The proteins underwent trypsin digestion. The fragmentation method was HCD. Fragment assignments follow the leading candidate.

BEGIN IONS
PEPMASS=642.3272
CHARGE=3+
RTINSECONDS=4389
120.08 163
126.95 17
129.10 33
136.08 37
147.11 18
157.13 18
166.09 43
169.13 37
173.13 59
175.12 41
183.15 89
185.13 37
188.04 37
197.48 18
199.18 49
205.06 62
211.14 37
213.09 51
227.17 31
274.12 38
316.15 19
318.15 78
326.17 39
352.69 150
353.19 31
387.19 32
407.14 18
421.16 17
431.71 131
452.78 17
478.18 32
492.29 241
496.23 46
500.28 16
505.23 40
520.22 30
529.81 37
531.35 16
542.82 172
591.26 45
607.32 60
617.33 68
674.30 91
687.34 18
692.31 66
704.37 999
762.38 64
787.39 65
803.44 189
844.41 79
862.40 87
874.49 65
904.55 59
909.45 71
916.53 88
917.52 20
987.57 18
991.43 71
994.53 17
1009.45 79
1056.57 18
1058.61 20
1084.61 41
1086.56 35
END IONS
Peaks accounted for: 175.12 -> y1 +R, 492.29 -> y4 +LFG, 607.32 -> y5 +D, 704.37 -> y6 +P, 352.69 -> y6²⁺, 803.44 -> y7 +V, 916.53 -> y8 +I, 274.12 -> b2 +IC(cam), 421.16 -> b3 +M(ox), 520.22 -> b4 +V, 591.26 -> b5 +A, 692.31 -> b6 +T, 1009.45 -> b9 +IGM(ox), 687.34 -> y6-NH3, 674.30 -> b6-H2O, 787.39 -> b7-H2O, 844.41 -> b8-H2O, 991.43 -> b9-H2O, 205.06 -> int(GM(ox)), 213.09 -> int(PD), 318.15 -> int(M(ox)VA), 326.17 -> int(PDL), 407.14 -> int(C(cam)M(ox)V), 478.18 -> int(C(cam)M(ox)VA), 120.08 -> imm(F)
Leading candidate: IC(cam)M(ox)VATIGM(ox)IVPDLFGR
Confidence in the match: 99%
Molecular formula: C84H141N21O24S3 | Theoretical neutral mass: 1923.9620 Da | Precursor mass error: -1.2 ppm | Precursor neutral mass: 1923.960 Da | Residues the ladder does not order: I1-C2, I7-M9, L14-G16